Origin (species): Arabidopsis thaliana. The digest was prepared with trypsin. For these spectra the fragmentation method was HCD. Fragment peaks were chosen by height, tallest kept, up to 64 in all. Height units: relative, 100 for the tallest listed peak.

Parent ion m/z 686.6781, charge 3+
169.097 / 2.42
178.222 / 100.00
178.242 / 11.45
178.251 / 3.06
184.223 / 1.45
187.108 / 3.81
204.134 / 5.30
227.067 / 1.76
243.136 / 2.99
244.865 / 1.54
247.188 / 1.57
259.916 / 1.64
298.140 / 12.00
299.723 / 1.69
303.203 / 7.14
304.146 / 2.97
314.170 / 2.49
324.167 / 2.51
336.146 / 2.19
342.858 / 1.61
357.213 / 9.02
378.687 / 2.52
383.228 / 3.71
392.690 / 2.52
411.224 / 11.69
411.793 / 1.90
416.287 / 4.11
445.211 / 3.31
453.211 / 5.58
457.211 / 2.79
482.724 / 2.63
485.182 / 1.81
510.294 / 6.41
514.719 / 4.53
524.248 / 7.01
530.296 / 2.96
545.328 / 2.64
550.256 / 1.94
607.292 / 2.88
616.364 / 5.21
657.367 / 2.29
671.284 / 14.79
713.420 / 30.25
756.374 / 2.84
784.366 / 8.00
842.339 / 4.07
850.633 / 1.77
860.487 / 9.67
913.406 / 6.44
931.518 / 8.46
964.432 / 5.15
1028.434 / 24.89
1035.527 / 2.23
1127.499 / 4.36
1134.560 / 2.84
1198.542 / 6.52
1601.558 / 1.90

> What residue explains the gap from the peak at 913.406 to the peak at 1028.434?
Delta = 115.028; match: aspartate (D) (residue mass 115.027).

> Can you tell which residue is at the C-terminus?
Lysine, symbol K.

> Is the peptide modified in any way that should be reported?
Yes, the peptide is modified: oxidation on M6.

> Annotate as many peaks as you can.
713.420 = y(7), 1028.434 = b(9), 671.284 = b(6), 298.140 = int. PAE, 411.224 = int. PAEI, 860.487 = y(8), 357.213 = y(7)++, 931.518 = y(9), 784.366 = b(7), 303.203 = y(3), 524.248 = b(5), 1198.542 = b(11), 913.406 = b(8), 510.294 = int. PAEIV, 453.211 = b(4), 204.134 = y(2), 616.364 = y(6), 964.432 = b(9)-CH4SO, 514.719 = b(9)++, 1127.499 = b(10), 416.287 = y(4), 187.108 = b(2), 445.211 = int. FPAE, 243.136 = int. LE, 756.374 = a(7), 457.211 = b(8)++, 545.328 = y(5), 392.690 = b(7)++, 324.167 = b(3), 314.170 = int. AEI, 169.097 = b(2)-H2O, 336.146 = b(6)++, 485.182 = int. HEAM[Oxidation]

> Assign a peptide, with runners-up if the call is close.
SVHEAM[Oxidation]LEDVAFPAEIVGK
Estimated confidence: secure, 99%
Other candidates: nothing close

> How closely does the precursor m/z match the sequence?
Compared with the calculated m/z (686.6786), the error amounts to -0.7 ppm.

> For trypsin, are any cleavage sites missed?
Count: 0.

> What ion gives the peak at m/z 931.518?
Ion y(9) is the peak at m/z 931.518: the last 9 residues (AFPAEIVGK), charge 1+.

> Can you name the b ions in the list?
b2, b3, b4, b5, b6, b7, b8, b9, b10 and b11.